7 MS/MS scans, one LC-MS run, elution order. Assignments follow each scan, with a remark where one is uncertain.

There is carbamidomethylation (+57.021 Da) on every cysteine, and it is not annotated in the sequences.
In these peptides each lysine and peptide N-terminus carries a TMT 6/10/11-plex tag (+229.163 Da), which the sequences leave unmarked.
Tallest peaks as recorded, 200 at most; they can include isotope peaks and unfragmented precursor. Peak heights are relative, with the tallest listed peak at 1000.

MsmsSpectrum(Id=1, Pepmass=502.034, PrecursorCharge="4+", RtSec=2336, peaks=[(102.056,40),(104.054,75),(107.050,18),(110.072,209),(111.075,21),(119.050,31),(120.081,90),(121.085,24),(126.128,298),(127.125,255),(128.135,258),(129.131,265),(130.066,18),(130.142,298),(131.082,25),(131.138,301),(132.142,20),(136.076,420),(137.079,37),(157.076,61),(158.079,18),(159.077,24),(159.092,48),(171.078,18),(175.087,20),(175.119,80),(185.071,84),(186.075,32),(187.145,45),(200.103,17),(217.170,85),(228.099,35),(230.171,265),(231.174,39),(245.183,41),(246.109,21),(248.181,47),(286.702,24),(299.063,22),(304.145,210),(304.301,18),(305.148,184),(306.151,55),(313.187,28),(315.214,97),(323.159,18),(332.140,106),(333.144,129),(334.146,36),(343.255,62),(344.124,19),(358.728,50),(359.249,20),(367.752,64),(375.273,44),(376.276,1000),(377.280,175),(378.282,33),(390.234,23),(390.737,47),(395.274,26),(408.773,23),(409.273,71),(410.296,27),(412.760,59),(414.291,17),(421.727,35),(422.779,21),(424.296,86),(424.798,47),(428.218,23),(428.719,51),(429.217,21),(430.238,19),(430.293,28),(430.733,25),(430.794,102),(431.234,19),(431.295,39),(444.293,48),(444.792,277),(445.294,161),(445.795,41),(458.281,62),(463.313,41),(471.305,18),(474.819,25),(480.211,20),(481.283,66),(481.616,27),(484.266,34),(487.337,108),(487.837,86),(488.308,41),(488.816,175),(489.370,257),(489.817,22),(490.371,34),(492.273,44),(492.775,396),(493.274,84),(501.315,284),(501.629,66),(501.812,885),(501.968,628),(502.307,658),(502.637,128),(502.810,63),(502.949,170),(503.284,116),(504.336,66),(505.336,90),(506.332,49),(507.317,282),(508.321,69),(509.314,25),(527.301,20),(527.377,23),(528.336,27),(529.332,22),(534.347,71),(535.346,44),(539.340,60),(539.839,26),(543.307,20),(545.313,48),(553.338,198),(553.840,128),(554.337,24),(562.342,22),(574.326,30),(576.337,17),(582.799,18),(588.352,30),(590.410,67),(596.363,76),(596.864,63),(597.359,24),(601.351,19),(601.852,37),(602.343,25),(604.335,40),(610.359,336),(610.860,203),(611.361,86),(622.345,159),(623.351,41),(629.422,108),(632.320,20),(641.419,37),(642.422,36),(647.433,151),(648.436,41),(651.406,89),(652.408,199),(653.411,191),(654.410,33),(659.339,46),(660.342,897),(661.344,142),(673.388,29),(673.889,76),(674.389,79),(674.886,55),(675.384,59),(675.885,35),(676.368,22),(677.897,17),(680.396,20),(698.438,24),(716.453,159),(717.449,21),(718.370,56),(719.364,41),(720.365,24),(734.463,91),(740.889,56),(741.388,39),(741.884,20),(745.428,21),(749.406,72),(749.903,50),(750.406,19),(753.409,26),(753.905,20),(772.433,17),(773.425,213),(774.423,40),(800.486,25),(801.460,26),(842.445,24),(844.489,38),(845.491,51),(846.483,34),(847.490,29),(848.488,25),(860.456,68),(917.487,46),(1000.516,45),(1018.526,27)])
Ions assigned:
m/z 376.28: y(1) +K
m/z 507.32: y(2) +M
m/z 622.35: y(3) +D
m/z 367.75: b(2)^2 +FK
m/z 424.30: b(3)^2 +L
m/z 488.82: b(4)^2 +E
m/z 553.34: b(5)^2 +E
m/z 610.36: b(6)^2 +N
m/z 749.41: b(8)^2 +YD
m/z 359.25: y(1)-NH3
m/z 604.34: y(3)-H2O
m/z 601.35: b(6)-H2O^2
m/z 601.85: b(6)-NH3^2
m/z 740.89: b(8)-NH3^2
m/z 102.06: imm(E)
m/z 104.05: imm(M)
m/z 120.08: imm(F)
m/z 136.08: imm(Y)
m/z 230.17: tag ion
m/z 126.13: reporter
m/z 127.13: reporter
m/z 128.14: reporter
m/z 129.13: reporter
m/z 130.14: reporter
m/z 131.14: reporter
m/z 121.09: imm(F) isotope
m/z 132.14: reporter isotope
m/z 137.08: imm(Y) isotope
m/z 231.17: tag ion isotope
m/z 377.28: y(1) isotope
m/z 378.28: y(1) 2nd isotope
m/z 424.80: b(3)^2 isotope
m/z 508.32: y(2) isotope
m/z 553.84: b(5)^2 isotope
m/z 554.34: b(5)^2 2nd isotope
m/z 610.86: b(6)^2 isotope
m/z 611.36: b(6)^2 2nd isotope
m/z 623.35: y(3) isotope
m/z 741.39: b(8)-NH3^2 isotope
m/z 741.88: b(8)-NH3^2 2nd isotope
m/z 749.90: b(8)^2 isotope
m/z 750.41: b(8)^2 2nd isotope
Match: FKLEENYDMK via the M+1 peak
Chance of being right: 99%
Calculated monoisotopic mass: 2003.1006 Da
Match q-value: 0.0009
Protein match: Serpin B6 (Serpinb6a, A0ABK0LM84)
Location: 340-349

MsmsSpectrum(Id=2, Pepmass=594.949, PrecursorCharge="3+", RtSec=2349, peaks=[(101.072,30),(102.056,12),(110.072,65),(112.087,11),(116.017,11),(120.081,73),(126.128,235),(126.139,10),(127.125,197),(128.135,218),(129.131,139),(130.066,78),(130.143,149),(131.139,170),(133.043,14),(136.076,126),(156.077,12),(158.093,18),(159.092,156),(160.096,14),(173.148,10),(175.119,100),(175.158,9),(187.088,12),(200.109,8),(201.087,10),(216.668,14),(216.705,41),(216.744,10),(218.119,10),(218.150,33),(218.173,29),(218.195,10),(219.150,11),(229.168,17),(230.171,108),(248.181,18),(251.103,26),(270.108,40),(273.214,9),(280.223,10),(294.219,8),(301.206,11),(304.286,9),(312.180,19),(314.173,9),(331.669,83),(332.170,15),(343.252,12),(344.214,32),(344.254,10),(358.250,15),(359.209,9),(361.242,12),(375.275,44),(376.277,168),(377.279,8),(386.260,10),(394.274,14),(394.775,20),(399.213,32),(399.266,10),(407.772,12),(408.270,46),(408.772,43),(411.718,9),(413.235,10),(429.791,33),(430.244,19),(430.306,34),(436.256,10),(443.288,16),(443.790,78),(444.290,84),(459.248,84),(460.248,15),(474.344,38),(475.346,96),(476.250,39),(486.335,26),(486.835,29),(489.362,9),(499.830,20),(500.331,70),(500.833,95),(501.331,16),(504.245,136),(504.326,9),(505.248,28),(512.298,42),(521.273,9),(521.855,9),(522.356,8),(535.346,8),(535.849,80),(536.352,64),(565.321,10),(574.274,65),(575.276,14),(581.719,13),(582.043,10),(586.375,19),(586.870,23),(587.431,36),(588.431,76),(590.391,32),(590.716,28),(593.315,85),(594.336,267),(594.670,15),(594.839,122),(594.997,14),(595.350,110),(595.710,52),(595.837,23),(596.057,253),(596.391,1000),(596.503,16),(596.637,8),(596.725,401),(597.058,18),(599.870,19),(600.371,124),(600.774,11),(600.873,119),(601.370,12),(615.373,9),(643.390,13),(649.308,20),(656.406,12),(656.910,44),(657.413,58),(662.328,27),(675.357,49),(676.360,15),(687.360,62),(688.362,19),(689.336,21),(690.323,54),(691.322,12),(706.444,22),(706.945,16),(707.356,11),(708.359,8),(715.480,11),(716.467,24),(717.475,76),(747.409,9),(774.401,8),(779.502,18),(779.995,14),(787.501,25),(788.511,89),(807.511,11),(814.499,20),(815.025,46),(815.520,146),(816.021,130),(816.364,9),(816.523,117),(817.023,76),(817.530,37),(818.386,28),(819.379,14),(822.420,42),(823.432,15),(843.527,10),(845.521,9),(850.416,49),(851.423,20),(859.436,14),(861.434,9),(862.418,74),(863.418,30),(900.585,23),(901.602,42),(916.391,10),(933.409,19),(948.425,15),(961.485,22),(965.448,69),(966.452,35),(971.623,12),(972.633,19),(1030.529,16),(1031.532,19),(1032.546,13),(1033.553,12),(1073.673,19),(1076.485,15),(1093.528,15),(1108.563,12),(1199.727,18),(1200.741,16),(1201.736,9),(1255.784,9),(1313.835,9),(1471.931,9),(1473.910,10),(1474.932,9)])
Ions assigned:
m/z 175.12: y(1) +R
m/z 312.18: y(2) +H
m/z 459.25: y(3) +F
m/z 574.27: y(4) +D
m/z 687.36: y(5) +L
m/z 850.42: y(6) +Y
m/z 965.45: y(7) +N(deam)
m/z 344.21: b(1) +N
m/z 504.25: b(2) +C
m/z 690.32: b(3) +W
m/z 818.39: b(4) +Q
m/z 933.41: b(5) +N(deam)
m/z 158.09: y(1)-NH3
m/z 948.43: y(7)-NH3
m/z 1076.49: y(8)-NH3
m/z 916.39: b(5)-NH3
m/z 476.25: a(2)
m/z 662.33: a(3)
m/z 101.07: imm(Q)
m/z 110.07: imm(H)
m/z 112.09: imm(R-NH3)
m/z 120.08: imm(F)
m/z 133.04: imm(C(cam))
m/z 136.08: imm(Y)
m/z 159.09: imm(W)
m/z 230.17: tag ion
m/z 126.13: reporter
m/z 127.13: reporter
m/z 128.14: reporter
m/z 129.13: reporter
m/z 130.14: reporter
m/z 131.14: reporter
m/z 160.10: imm(W) isotope
m/z 460.25: y(3) isotope
m/z 505.25: b(2) isotope
m/z 575.28: y(4) isotope
m/z 688.36: y(5) isotope
m/z 691.32: b(3) isotope
m/z 851.42: y(6) isotope
m/z 966.45: y(7) isotope
Match: NCWQN(deam)YLDFHR
Chance of being right: 99%
Calculated monoisotopic mass: 1781.8147 Da
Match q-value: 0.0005
Protein match: Cytochrome c oxidase subunit 6B1 (Cox6b1, A6JA04)
Location: 29-39

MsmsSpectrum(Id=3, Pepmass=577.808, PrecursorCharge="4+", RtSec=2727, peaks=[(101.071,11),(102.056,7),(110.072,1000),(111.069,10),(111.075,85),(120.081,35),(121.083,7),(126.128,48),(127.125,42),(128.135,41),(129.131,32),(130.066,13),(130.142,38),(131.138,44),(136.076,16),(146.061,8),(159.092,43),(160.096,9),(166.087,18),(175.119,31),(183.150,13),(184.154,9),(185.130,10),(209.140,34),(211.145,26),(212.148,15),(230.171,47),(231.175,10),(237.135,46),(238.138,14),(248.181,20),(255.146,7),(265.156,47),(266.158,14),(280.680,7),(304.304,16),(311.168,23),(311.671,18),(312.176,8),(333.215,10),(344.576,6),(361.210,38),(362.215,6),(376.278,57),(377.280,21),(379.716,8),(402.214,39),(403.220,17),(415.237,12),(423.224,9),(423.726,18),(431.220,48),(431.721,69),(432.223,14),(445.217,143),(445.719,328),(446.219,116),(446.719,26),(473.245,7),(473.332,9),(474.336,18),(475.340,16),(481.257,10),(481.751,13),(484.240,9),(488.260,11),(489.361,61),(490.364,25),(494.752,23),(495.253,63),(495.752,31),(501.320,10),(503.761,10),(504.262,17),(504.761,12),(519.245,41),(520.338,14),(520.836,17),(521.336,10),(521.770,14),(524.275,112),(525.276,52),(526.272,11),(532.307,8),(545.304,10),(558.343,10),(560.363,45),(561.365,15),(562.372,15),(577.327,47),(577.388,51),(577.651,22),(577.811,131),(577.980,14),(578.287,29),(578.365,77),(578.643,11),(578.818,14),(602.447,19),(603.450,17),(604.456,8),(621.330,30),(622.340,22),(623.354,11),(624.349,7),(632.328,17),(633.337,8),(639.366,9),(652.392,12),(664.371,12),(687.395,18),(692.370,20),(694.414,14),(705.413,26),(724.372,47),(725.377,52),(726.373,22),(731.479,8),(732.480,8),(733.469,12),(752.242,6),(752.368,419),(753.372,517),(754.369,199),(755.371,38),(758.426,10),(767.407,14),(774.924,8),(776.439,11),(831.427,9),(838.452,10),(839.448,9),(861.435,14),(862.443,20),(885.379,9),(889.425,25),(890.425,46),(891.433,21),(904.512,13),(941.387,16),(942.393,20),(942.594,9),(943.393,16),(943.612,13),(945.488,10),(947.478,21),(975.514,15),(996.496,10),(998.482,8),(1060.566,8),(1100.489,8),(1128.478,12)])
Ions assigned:
m/z 175.12: y(1) +R
m/z 652.39: y(5)
m/z 838.45: y(7) +AN(deam)
m/z 975.51: y(8) +H
m/z 488.26: y(8)^2
m/z 774.92: y(13)^2
m/z 519.25: b(2) +EC
m/z 632.33: b(3) +L
m/z 831.43: b(5) +QA
m/z 577.81: precursor^4
m/z 101.07: imm(Q)
m/z 102.06: imm(E)
m/z 110.07: imm(H)
m/z 120.08: imm(F)
m/z 230.17: tag ion
m/z 126.13: reporter
m/z 127.13: reporter
m/z 128.14: reporter
m/z 129.13: reporter
m/z 130.14: reporter
m/z 131.14: reporter
m/z 111.08: imm(H) isotope
m/z 121.08: imm(F) isotope
m/z 231.18: tag ion isotope
m/z 633.34: b(3) isotope
Match: ECLQALEFLHAN(deam)QVIHR
Chance of being right: 30%
Also possible: other (prob. 70%)

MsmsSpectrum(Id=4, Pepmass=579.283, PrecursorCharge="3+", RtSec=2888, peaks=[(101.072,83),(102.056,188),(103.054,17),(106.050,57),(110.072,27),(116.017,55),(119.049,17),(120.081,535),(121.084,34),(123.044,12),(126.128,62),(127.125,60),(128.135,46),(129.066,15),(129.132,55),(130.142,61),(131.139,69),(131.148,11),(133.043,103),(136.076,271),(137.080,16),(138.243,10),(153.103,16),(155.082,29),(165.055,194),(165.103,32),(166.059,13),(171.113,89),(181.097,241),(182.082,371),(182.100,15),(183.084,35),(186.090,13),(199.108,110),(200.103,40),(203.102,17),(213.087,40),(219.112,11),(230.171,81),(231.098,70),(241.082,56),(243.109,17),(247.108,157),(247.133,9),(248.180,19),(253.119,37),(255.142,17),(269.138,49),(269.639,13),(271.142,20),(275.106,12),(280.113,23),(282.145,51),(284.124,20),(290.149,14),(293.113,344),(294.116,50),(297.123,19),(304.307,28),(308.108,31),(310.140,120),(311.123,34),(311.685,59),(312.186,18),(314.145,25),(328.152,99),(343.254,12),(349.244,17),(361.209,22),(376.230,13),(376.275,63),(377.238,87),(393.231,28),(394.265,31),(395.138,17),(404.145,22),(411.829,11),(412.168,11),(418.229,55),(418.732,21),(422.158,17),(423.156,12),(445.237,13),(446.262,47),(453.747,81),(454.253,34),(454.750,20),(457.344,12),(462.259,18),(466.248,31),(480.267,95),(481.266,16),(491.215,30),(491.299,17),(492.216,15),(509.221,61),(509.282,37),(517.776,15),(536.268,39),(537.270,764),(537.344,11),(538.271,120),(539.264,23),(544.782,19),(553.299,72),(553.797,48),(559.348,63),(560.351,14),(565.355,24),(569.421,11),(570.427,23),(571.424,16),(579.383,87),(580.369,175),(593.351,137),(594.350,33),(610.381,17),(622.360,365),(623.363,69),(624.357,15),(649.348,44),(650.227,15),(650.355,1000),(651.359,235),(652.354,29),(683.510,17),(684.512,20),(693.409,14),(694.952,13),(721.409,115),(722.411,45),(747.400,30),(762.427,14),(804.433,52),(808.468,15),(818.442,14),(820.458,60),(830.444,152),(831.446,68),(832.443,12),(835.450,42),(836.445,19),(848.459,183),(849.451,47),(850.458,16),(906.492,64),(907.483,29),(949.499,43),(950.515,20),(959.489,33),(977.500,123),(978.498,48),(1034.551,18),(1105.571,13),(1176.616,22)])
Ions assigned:
m/z 106.05: y(1) +S
m/z 253.12: y(2) +F
m/z 393.23: b(1) +Y
m/z 480.27: b(2) +S
m/z 593.35: b(3) +I
m/z 721.41: b(4) +Q
m/z 835.45: b(5) +N
m/z 906.49: b(6) +A
m/z 1034.55: b(7) +Q
m/z 1105.57: b(8) +A
m/z 1176.62: b(9) +A
m/z 395.14: y(3)-H2O
m/z 462.26: b(2)-H2O
m/z 565.36: a(3)
m/z 693.41: a(4)
m/z 101.07: imm(Q)
m/z 120.08: imm(F)
m/z 133.04: imm(C(cam))
m/z 136.08: imm(Y)
m/z 230.17: tag ion
m/z 126.13: reporter
m/z 127.13: reporter
m/z 128.14: reporter
m/z 129.13: reporter
m/z 130.14: reporter
m/z 131.14: reporter
m/z 131.15: reporter
m/z 121.08: imm(F) isotope
m/z 137.08: imm(Y) isotope
m/z 481.27: b(2) isotope
m/z 594.35: b(3) isotope
m/z 722.41: b(4) isotope
m/z 836.45: b(5) isotope
Match: YSIQNAQAAFCFS
Chance of being right: 99%
Calculated monoisotopic mass: 1734.8238 Da
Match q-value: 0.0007
Protein match: Somatotropin (Gh1, P01244)
Location: 68-80

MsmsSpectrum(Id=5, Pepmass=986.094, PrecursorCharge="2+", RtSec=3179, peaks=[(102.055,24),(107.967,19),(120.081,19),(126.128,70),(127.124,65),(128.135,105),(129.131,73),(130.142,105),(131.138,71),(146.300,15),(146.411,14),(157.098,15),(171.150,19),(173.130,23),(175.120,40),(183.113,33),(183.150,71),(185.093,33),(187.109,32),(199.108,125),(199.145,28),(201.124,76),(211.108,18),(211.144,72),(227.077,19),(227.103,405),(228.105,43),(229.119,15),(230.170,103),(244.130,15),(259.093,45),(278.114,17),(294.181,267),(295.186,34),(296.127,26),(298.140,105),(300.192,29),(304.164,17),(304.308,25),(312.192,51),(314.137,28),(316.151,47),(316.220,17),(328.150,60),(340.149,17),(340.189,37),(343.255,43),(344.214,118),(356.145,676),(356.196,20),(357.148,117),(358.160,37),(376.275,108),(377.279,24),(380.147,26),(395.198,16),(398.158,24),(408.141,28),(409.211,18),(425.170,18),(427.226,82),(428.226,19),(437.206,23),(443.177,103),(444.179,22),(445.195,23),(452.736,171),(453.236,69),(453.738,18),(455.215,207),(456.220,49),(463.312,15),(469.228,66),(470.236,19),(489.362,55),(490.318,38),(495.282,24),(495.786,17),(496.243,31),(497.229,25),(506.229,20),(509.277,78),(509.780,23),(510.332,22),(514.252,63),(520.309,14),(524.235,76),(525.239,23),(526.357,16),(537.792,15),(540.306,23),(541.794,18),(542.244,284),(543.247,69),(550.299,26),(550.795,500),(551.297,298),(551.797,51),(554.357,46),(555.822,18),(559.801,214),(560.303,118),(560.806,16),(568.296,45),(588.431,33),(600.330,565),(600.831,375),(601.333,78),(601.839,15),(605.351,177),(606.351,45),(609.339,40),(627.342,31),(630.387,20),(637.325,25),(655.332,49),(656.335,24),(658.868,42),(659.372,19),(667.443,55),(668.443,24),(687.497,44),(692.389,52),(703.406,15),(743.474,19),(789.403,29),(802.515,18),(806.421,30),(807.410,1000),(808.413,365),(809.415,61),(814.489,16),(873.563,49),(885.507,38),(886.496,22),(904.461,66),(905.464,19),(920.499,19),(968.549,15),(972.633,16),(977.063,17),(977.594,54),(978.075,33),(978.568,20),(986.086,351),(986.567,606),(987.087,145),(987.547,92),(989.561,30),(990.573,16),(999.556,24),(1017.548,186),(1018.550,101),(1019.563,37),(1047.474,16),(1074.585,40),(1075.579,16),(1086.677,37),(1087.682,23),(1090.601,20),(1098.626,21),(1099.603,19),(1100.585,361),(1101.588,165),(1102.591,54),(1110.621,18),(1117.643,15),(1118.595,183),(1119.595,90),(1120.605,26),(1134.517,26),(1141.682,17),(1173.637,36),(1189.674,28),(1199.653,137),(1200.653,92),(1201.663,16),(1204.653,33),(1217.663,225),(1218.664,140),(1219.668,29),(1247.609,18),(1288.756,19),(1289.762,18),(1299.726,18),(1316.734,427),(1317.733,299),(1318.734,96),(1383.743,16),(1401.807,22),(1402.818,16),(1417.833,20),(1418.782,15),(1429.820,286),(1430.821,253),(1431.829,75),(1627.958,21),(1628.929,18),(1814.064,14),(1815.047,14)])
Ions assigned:
m/z 376.28: y(1) +K
m/z 489.36: y(2) +I
m/z 588.43: y(3) +V
m/z 687.50: y(4) +V
m/z 802.52: y(5) +D
m/z 873.56: y(6) +A
m/z 972.63: y(7) +V
m/z 1086.68: y(8) +N
m/z 1417.83: y(10) +LW(diox)
m/z 1627.96: y(12) +PI
m/z 814.49: y(12)^2
m/z 344.21: b(1) +N
m/z 554.36: b(3) +PI
m/z 667.44: b(4) +L
m/z 885.51: b(5) +W(diox)
m/z 999.56: b(6) +N
m/z 1098.63: b(7) +V
m/z 1383.74: b(10) +ADV
m/z 316.22: a(1)
m/z 526.36: a(3)
m/z 977.59: precursor-NH3^2
m/z 986.09: precursor^2
m/z 230.17: tag ion
m/z 126.13: reporter
m/z 127.12: reporter
m/z 128.14: reporter
m/z 129.13: reporter
m/z 130.14: reporter
m/z 131.14: reporter
m/z 377.28: y(1) isotope
m/z 668.44: b(4) isotope
m/z 1087.68: y(8) isotope
Match: NPILW(diox)NVADVVIK
Chance of being right: 40%
Also possible: other (prob. 60%)

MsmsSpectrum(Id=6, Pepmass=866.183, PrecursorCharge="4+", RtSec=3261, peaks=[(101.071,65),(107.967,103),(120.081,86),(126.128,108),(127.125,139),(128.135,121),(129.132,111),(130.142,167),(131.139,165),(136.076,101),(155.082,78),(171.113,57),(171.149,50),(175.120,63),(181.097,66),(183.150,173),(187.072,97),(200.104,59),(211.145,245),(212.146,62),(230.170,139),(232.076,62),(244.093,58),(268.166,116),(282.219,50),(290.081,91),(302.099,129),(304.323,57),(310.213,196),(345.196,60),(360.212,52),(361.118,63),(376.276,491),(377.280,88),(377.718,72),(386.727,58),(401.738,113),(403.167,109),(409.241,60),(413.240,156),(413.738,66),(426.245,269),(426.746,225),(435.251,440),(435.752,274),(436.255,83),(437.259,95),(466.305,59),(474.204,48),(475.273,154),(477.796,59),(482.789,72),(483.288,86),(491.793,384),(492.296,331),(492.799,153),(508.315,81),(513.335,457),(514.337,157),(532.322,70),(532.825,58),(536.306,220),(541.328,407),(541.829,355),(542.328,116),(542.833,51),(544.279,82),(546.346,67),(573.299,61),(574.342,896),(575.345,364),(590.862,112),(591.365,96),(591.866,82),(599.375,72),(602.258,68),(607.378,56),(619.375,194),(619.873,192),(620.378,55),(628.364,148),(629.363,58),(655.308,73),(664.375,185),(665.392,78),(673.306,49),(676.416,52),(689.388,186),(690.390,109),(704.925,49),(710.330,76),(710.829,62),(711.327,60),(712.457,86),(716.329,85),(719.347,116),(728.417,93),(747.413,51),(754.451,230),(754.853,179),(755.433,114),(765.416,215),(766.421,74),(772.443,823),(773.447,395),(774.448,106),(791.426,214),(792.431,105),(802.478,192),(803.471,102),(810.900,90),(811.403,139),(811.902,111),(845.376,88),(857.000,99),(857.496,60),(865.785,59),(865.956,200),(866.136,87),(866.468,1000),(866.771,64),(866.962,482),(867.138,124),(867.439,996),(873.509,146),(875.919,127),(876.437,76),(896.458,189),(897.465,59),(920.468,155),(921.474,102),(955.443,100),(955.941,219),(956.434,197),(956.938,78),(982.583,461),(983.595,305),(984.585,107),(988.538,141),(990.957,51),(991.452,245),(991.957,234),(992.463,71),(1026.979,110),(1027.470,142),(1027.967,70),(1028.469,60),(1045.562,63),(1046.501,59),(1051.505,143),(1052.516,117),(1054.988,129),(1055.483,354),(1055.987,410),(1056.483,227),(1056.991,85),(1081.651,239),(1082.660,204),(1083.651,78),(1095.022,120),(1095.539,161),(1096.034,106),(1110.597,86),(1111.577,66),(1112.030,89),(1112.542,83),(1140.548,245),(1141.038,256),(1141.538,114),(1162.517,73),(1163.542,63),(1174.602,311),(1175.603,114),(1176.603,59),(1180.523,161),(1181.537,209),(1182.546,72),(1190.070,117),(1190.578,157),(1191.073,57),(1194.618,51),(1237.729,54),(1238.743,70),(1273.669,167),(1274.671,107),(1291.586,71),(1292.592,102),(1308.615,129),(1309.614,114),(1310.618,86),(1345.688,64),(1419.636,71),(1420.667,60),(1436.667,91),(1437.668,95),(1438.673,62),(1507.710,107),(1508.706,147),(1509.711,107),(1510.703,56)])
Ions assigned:
m/z 376.28: y(1) +K
m/z 536.31: y(2) +C
m/z 664.38: y(3) +Q
m/z 765.42: y(4) +T
m/z 896.46: y(5) +M
m/z 1110.60: y(7) +TL
m/z 1046.50: y(16)^2
m/z 1095.02: y(17)^2 +P
m/z 689.39: b(4)
m/z 802.48: b(5) +L
m/z 873.51: b(6) +A
m/z 988.54: b(7) +N(deam)
m/z 1045.56: b(8) +G
m/z 1174.60: b(9) +E
m/z 1273.67: b(10) +V
m/z 747.41: y(4)-H2O
m/z 101.07: imm(Q)
m/z 120.08: imm(F)
m/z 136.08: imm(Y)
m/z 230.17: tag ion
m/z 126.13: reporter
m/z 127.13: reporter
m/z 128.14: reporter
m/z 129.13: reporter
m/z 130.14: reporter
m/z 131.14: reporter
m/z 377.28: y(1) isotope
m/z 690.39: b(4) isotope
m/z 766.42: y(4) isotope
m/z 897.47: y(5) isotope
m/z 1175.60: b(9) isotope
m/z 1176.60: b(9) 2nd isotope
m/z 1274.67: b(10) isotope
Match: MNTLLAN(deam)GEVPGLFEGDEYATLMTQCK
Chance of being right: 99%
Calculated monoisotopic mass: 3460.6970 Da
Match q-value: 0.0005

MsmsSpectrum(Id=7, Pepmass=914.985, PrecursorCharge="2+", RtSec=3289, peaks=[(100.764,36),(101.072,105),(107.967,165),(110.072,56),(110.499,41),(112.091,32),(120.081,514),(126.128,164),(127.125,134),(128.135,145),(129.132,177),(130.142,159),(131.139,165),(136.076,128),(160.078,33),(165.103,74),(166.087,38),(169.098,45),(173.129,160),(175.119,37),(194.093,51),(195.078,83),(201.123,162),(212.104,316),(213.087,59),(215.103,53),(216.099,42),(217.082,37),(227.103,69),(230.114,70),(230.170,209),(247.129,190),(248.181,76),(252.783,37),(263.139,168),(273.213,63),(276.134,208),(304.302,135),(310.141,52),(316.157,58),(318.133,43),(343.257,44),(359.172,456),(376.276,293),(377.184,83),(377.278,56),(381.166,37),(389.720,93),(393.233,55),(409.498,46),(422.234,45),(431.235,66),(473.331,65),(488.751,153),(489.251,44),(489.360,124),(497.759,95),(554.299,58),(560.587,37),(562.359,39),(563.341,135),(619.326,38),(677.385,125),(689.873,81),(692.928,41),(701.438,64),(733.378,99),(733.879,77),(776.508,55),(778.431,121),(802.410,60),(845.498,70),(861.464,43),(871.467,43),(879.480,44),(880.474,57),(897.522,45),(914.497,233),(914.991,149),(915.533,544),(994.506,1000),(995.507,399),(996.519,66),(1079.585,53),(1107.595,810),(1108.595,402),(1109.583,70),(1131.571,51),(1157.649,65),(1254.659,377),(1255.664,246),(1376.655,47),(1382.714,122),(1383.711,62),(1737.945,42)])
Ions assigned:
m/z 247.13: y(2) +DL
m/z 393.23: b(1) +Y
m/z 563.34: b(3) +GI
m/z 677.39: b(4) +N
m/z 778.43: b(5) +T
m/z 879.48: b(6) +T
m/z 994.51: b(7) +D
m/z 1107.60: b(8) +I
m/z 1254.66: b(9) +F
m/z 1382.71: b(10) +Q
m/z 861.46: b(6)-H2O
m/z 318.13: int TTD
m/z 359.17: int FQT-H2O
m/z 377.18: int FQT
m/z 101.07: imm(Q)
m/z 120.08: imm(F)
m/z 136.08: imm(Y)
m/z 230.17: tag ion
m/z 126.13: reporter
m/z 127.13: reporter
m/z 128.14: reporter
m/z 129.13: reporter
m/z 130.14: reporter
m/z 131.14: reporter
m/z 995.51: b(7) isotope
m/z 996.52: b(7) 2nd isotope
m/z 1108.60: b(8) isotope
m/z 1255.66: b(9) isotope
m/z 1383.71: b(10) isotope
Match: YGINTTDIFQTVDL
Chance of being right: 99%
Calculated monoisotopic mass: 1827.9457 Da
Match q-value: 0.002
Protein match: Transgelin-2 (Tagln2, Q5XFX0)
Location: 103-116

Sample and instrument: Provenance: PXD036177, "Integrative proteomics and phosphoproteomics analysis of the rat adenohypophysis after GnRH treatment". Species: Rattus norvegicus. Sample details: material: adenohypophysis; multiplexed conditions: negative control and GnRH (gonadorelin) treated. Proteins were cut into peptides with trypsin. Mass spectrometer: Q Exactive HF. Fragmentation method: HCD.